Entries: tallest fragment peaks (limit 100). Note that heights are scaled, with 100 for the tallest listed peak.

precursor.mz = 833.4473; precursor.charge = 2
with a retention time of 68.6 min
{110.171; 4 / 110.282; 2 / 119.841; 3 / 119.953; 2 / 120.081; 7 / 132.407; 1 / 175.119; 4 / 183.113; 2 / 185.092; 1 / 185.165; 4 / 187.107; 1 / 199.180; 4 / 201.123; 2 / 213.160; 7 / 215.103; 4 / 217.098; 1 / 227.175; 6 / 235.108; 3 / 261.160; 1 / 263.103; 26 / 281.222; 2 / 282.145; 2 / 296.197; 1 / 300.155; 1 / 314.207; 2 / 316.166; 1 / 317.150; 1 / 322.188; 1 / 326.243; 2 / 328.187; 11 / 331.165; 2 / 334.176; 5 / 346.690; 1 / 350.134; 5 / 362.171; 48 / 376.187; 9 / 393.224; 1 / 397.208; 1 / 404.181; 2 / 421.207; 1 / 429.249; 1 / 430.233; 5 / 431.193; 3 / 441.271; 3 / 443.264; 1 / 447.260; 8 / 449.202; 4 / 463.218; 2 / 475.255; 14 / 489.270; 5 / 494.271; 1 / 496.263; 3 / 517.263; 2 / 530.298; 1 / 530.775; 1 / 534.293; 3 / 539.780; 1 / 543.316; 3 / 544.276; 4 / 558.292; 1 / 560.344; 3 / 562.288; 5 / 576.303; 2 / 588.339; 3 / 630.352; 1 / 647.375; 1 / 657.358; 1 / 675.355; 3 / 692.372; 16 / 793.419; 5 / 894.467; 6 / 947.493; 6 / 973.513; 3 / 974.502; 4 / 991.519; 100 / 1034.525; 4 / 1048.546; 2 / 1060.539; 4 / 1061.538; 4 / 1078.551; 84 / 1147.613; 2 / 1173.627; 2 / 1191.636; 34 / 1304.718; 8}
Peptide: FDVLLSPTTPTTAFR
Conf.: 99%
Other contenders: none found
Modified residues: none
Calculated mass: 1664.8774 Da
Share of listed intensity explained: 81%
Backbone bonds with an ion: 12 of 14
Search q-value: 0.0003
Precursor neutral mass: 1664.880 Da
Residues the ladder does not order: F1-D2, P10-T11
Annotated peaks: 175.12 y1; 322.19 y2; 393.22 y3; 494.27 y4; 692.37 y6; 793.42 y7; 894.47 y8; 991.52 y9; 496.26 y9 2+; 1078.55 y10; 539.78 y10 2+; 1191.64 y11; 1304.72 y12; 263.10 b2; 362.17 b3; 475.26 b4; 588.34 b5; 973.51 y9-H2O; 1060.54 y10-H2O; 530.78 y10-H2O 2+; 1173.63 y11-H2O; 657.36 b6-H2O; 235.11 a2; 334.18 a3; 447.26 a4; 560.34 a5; 183.11 int(LS-H2O); 185.09 int(SP); 185.17 int(VL-CO); 187.11 int(DV-CO); 199.18 int(LL-CO); 201.12 int(LS); 213.16 int(VL); 215.10 int(DV); 227.18 int(LL); 282.15 int(PTT-H2O); 296.20 int(LLS-H2O); 300.16 int(PTT); 314.21 int(LLS); 326.24 int(VLL); 328.19 int(DVL); 397.21 int(PTTP); 421.21 int(TTAF); 441.27 int(DVLL); 120.08 immonium F; 1061.54 y10-H2O iso1

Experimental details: Digestion: trypsin. Spectra from Orbitrap Exploris 480, fragmentation method HCD.